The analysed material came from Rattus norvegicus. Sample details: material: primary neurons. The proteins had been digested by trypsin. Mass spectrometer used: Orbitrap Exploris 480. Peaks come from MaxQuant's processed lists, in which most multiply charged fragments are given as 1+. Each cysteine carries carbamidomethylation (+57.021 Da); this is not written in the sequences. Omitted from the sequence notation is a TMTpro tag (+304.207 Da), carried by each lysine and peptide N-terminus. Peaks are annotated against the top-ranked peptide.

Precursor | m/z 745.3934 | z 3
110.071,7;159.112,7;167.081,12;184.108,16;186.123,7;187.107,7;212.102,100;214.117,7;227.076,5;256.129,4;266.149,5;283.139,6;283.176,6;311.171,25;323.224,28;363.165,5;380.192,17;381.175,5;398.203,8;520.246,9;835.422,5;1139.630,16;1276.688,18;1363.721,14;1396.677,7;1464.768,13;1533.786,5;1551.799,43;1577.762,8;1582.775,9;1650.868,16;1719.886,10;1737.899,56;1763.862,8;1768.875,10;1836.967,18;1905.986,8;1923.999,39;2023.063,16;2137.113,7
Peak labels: y6 520.246, y9 +TTI 835.422, immonium H 110.071
Putative IDs:
1. PNVSVSVSTSHTTISGGGSR (0.60)
Precursor neutral mass: 2233.158 Da